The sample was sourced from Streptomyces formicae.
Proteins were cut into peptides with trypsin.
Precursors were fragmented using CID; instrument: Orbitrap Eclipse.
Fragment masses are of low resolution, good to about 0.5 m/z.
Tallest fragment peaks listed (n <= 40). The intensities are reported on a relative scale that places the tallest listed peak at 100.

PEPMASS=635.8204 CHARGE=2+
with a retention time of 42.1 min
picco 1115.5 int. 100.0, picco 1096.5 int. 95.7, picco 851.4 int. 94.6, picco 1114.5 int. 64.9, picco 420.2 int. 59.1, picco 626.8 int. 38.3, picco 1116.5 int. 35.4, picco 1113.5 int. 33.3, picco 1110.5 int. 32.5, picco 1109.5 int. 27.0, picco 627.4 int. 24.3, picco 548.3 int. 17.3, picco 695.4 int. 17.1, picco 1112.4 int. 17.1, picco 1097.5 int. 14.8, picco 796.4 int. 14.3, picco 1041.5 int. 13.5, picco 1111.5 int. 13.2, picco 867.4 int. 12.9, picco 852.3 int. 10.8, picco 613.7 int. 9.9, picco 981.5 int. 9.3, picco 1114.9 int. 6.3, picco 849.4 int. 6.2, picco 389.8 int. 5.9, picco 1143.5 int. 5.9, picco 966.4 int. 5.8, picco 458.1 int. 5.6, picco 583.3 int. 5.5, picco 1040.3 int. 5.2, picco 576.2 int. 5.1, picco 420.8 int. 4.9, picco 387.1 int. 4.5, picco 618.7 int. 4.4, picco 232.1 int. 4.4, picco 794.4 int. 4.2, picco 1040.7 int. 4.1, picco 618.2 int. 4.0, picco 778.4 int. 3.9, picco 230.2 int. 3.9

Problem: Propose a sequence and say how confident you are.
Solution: [TMTpro]-DGAFTANDR
Reliability: firm, 99%

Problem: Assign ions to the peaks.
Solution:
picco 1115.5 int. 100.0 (?), picco 1096.5 int. 95.7 (b8), picco 851.4 int. 94.6 (y8), picco 1114.5 int. 64.9 (?), picco 420.2 int. 59.1 (b1), picco 626.8 int. 38.3 (precursor-H2O(2+)), picco 1116.5 int. 35.4 (?), picco 1113.5 int. 33.3 (?), picco 1110.5 int. 32.5 (?), picco 1109.5 int. 27.0 (?), picco 627.4 int. 24.3 (?), picco 548.3 int. 17.3 (b3), picco 695.4 int. 17.1 (b4), picco 1112.4 int. 17.1 (?), picco 1097.5 int. 14.8 (b8 iso1), picco 796.4 int. 14.3 (b5), picco 1041.5 int. 13.5 (?), picco 1111.5 int. 13.2 (?), picco 867.4 int. 12.9 (b6), picco 852.3 int. 10.8 (y8 iso1), picco 613.7 int. 9.9 (?), picco 981.5 int. 9.3 (b7), picco 1114.9 int. 6.3 (?), picco 849.4 int. 6.2 (b6-H2O), picco 389.8 int. 5.9 (?), picco 1143.5 int. 5.9 (?), picco 966.4 int. 5.8 (?), picco 458.1 int. 5.6 (y4-NH3), picco 583.3 int. 5.5 (?), picco 1040.3 int. 5.2 (?), picco 576.2 int. 5.1 (y5), picco 420.8 int. 4.9 (?), picco 387.1 int. 4.5 (y3-NH3), picco 618.7 int. 4.4 (?), picco 232.1 int. 4.4 (?), picco 794.4 int. 4.2 (y7), picco 1040.7 int. 4.1 (?), picco 618.2 int. 4.0 (?), picco 778.4 int. 3.9 (b5-H2O), picco 230.2 int. 3.9 (?)